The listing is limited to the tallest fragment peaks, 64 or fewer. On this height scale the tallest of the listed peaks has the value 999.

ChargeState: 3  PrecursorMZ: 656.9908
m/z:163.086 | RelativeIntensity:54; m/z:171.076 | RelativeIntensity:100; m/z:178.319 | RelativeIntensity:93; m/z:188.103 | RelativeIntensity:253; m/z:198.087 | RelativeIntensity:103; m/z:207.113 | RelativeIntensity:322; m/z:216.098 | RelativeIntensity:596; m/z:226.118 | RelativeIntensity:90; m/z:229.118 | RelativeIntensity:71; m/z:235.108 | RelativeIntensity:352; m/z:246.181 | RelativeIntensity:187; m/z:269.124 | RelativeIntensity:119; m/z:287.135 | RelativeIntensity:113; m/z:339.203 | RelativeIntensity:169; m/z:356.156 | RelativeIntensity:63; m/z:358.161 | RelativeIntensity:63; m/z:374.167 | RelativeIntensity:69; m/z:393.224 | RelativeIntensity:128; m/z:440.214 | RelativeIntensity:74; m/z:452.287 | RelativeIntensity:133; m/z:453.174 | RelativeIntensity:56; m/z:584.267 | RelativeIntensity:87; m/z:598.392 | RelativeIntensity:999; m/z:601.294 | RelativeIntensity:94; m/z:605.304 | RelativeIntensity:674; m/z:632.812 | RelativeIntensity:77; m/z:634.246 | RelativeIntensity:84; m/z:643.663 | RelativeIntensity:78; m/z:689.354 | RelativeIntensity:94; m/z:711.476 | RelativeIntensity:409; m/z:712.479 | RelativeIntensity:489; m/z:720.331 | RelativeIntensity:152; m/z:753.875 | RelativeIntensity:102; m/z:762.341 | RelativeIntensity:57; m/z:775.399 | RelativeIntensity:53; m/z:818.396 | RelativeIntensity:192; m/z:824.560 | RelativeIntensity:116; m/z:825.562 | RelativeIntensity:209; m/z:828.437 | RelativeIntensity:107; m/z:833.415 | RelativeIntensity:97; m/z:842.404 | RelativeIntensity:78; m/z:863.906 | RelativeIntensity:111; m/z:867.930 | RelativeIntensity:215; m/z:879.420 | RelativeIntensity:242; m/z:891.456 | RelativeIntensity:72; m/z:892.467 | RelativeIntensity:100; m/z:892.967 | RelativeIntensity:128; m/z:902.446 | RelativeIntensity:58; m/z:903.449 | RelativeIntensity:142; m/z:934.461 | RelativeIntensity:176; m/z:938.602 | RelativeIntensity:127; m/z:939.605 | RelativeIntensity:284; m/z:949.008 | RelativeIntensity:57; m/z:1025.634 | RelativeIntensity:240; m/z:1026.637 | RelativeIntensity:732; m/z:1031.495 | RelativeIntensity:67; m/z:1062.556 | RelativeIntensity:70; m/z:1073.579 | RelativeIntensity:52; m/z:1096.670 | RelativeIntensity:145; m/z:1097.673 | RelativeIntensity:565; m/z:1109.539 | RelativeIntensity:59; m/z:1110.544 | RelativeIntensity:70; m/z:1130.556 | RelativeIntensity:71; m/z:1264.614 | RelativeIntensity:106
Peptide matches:
  YAVEEISDKTLDPDFAR [0.50]
  YAVEEISDKTIDPDFAR [0.50]
Observed mass: 1967.951 Da
Peaks accounted for, taking the likeliest candidate: a2 (207.11), b2 (235.11), int. VEE (358.16), y3 (393.22), y5 (605.30), y11 2+ (632.81), y12 2+ (689.35), y6 (720.33), y13 2+ (753.88), y14 2+ (818.40), y7 (833.42), y15 2+ (867.93), y16 2+ (903.45), y8 (934.46), y9 (1062.56), y11 (1264.61)

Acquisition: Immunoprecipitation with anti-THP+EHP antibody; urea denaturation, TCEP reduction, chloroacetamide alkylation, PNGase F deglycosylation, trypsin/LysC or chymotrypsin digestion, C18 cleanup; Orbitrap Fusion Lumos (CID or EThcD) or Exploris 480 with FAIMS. Recorded for this sample: organism: Homo sapiens; method: Orbitrap Fusion Lumos, trypsin digest, EThcD. Digestion: trypsin. MS/MS fragmentation: HCD.